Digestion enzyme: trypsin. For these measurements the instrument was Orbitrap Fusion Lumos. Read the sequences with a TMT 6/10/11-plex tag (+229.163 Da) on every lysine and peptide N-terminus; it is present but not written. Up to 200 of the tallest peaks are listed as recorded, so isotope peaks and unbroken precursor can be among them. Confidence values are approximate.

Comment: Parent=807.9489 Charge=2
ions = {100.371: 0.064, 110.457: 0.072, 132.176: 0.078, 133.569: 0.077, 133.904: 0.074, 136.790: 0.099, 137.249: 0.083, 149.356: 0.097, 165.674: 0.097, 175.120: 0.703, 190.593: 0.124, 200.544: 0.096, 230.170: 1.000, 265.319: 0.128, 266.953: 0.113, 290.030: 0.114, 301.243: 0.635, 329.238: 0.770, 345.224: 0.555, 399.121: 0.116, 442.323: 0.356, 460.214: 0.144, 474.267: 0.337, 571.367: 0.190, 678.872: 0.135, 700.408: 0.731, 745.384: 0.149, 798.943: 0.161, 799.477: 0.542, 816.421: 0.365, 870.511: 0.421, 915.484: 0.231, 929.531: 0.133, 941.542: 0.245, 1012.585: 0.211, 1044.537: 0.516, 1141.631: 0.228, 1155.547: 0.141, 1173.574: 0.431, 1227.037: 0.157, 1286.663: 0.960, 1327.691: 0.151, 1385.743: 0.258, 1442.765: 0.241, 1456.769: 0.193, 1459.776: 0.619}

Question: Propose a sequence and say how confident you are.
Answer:
1. VLEEVAAAEEGLR (99%)

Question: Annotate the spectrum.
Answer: y1 (175.12), intact tag (230.17), a1 (301.24), b1 (329.24), y3 (345.22), b2 (442.32), y4 (474.27), b3 (571.37), b4 (700.41), y7 (745.38), precursor-18^2 (798.94), b5 (799.48), y8 (816.42), b6 (870.51), y9 (915.48), b7 (941.54), b8 (1012.59), y10 (1044.54), b9 (1141.63), y11 (1173.57), y12 (1286.66), b11 (1327.69)

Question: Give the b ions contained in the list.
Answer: b1, b2, b3, b4, b5, b6, b7, b8, b9 and b11.